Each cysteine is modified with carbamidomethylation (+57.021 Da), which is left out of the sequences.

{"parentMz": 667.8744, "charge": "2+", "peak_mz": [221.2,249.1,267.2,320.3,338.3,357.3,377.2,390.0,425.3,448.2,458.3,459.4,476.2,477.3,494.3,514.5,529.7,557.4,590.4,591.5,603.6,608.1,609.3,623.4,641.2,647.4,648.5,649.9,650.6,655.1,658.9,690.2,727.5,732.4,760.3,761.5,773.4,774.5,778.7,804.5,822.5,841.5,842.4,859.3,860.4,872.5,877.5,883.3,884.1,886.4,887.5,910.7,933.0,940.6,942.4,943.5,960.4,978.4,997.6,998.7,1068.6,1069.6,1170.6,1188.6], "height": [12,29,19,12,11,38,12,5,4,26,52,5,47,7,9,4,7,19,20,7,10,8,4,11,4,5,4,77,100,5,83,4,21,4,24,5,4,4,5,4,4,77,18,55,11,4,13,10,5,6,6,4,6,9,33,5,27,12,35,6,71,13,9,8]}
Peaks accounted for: 357.3 -> y3+ | 458.3 -> y4+ | 557.4 -> y5+ | 727.5 -> y7+ | 841.5 -> y8+ | 940.6 -> y9+ | 997.6 -> y10+ | 1068.6 -> y11+ | 603.6 -> y12++ | 267.2 -> b2+ | 338.3 -> b3+ | 494.3 -> b5+ | 877.5 -> b9+ | 978.4 -> b10+ | 1188.6 -> b12+ | 249.1 -> b2-H2O+ | 320.3 -> b3-H2O+ | 377.2 -> b4-H2O+ | 476.2 -> b5-H2O+ | 590.4 -> b6-H2O+ | 647.4 -> b7-H2O+ | 1170.6 -> b12-H2O+ | 658.9 -> p-H2O++ | 459.4 -> y4+ 13C | 477.3 -> b5-H2O+ 13C | 591.5 -> b6-H2O+ 13C | 842.4 -> y8+ 13C | 998.7 -> y10+ 13C | 1069.6 -> y11+ 13C
Candidates:
#1 EHAGVNGIVTPLK 99%
Modified residues: none; Calculated mass: 1333.7354 Da; Error: -0.9 ppm; Backbone bonds with an ion: 10 of 12; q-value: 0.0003; Measured neutral mass: 1333.734 Da

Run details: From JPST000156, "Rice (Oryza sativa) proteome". Species of origin: Oryza sativa. Experimental condition: material: undifferentiated cultured cells; extract: tryptic digest. Digest: trypsin. Instrument | LTQ Orbitrap. Fragment tolerance: 0.5 m/z.